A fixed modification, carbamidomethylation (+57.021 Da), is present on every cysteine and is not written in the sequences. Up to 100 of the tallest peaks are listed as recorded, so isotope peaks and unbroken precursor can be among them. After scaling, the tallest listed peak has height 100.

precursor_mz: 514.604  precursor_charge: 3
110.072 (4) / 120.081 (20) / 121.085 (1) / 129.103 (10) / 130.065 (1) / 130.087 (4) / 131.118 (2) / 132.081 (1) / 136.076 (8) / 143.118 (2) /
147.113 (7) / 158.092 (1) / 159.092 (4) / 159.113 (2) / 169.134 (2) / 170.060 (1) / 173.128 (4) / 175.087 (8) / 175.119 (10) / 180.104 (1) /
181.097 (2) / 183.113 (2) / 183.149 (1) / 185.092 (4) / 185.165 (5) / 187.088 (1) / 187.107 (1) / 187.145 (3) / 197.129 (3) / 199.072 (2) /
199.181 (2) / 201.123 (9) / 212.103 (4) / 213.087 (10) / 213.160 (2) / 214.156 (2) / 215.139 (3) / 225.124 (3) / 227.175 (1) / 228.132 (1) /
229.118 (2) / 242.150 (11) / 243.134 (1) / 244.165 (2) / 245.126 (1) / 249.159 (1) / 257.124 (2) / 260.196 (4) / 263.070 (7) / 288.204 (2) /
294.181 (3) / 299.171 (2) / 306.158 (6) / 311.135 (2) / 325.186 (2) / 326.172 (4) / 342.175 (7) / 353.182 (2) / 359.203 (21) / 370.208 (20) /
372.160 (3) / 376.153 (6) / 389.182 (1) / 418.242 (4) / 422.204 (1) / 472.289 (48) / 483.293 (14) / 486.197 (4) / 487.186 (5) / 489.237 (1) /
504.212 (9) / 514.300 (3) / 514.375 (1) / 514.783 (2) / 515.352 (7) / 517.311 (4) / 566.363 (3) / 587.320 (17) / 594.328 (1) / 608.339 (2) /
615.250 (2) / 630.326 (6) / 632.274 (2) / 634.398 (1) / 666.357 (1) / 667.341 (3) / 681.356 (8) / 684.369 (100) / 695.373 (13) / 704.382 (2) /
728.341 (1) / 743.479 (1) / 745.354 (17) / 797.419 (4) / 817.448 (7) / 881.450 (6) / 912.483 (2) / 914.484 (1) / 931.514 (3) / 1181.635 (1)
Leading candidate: IQQIM[+15.9949]DLPDLPSR 0.99
Modified residues: oxidation on M5 | Elemental formula: C66H112N18O22S | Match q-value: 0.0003 | Source protein: MIF4G domain-containing protein (SMACR_02142, A0A8S8ZRA9) | Protein positions: 1222-1234 | Measured neutral mass: 1540.790 Da
Ion assignments:
- y6, 684.369
- y4, 472.289
- y3, 359.203
- b3, 370.208
- b6, 745.354
- y5, 587.320
- b4, 483.293
- b2, 242.150
- y1, 175.119
- int PD, 213.087
- int DL-28, 201.123
- int QIM[+15.9949]D, 504.212
- b6-64, 681.356
- int M[+15.9949]D, 263.070
- y3-17, 342.175
- b5, 630.326
- int IM[+15.9949]D, 376.153
- int DLP, 326.172
- int PS, 185.092
- y6-17, 667.341
- b2-17, 225.124
- int QQ, 257.124
- b3-17, 353.182
- a2, 214.156
- int DL, 229.118
- y8, 912.483
- y4-17^2, 228.132
- int IM[+15.9949]DL, 489.237
- y3^2, 180.104
- y6-18, 666.357
- int QIM[+15.9949], 389.182
- y2-17, 245.126
- y1-17, 158.092

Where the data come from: In terms of species, the sample is from Sordaria macrospora. Conditions of this sample: material: mycelium; medium: biomalt maize medium (BMM), liquid; time: 3 days growth; extract: anti-TagRFP-T pulldown, in-gel tryptic digest. Digested with trypsin. Data were collected on Q Exactive HF. Where isotope peaks gave a fragment's charge, it was converted to its singly charged m/z.